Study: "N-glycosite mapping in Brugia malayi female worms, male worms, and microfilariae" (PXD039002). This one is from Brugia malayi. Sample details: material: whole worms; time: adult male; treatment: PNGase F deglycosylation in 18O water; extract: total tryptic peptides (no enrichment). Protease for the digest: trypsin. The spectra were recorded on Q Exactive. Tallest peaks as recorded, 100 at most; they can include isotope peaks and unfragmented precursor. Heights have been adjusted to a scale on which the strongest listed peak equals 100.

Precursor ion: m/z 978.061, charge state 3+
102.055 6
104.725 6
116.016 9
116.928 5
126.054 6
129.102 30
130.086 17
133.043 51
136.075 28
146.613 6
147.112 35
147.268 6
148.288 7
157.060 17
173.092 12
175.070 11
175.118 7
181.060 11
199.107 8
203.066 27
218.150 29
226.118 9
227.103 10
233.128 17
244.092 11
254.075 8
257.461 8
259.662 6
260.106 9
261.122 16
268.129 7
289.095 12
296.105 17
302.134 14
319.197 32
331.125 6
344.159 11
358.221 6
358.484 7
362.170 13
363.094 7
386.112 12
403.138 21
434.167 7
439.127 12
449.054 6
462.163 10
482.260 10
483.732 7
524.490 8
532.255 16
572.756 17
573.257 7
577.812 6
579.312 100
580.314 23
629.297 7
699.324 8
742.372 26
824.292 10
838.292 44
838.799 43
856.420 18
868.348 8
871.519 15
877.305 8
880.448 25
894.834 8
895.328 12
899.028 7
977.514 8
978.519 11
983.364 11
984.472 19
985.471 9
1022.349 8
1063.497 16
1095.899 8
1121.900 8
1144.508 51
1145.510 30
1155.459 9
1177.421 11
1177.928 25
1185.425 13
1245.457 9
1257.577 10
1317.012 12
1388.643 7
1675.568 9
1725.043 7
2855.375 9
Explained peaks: 147.112 y1+, 218.150 y2+, 319.197 y3+, 482.260 y4+, 579.312 y5+, 742.372 y6+, 856.420 y7+, 984.472 y8+, 1144.508 y9+, 572.756 y9++, 1257.577 y10+, 629.297 y10++, 203.066 b2+, 302.134 b3+, 462.163 b4+, 868.348 b7+, 983.364 b8+, 1185.425 b10+, 1675.568 b14+, 838.292 b14++, 894.834 b15++, 1095.899 b18++, 1177.421 b19++, 129.102 y1-H2O+, 130.086 y1-NH3+, 483.732 y8-H2O++, 175.070 a2+, 434.167 a4+, 173.092 TA internal, 233.128 YP-CO internal, 244.092 NE internal, 260.106 VC(+57.02) internal, 261.122 YP internal, 289.095 C(+57.02)Q internal, 331.125 SNE internal, 344.159 PYT-H2O internal, 362.170 PYT internal, 363.094 SDC(+57.02) internal, 403.138 C(+57.02)QN internal, 439.127 C(+57.02)YD internal, 102.055 imm(E), 133.043 imm(C(cam)), 136.075 imm(Y), 573.257 y9++ isotope, 580.314 y5+ isotope, 838.799 b14++ isotope, 895.328 b15++ isotope, 985.471 y8+ isotope, 1145.510 y9+ isotope, 1177.928 b19++ isotope
Potential peptides:
1. SDVC(+57.02)YDKDSDC(+57.02)SNEIC(+57.02)QNYPYTAK - 0.99
Mods: carbamidomethylation on C4, carbamidomethylation on C11 and carbamidomethylation on C16
Share of listed intensity explained: 71%
Cleavages seen: 16 of 23
Protein's organism: Brugia malayi
Precursor neutral mass: 2931.161 Da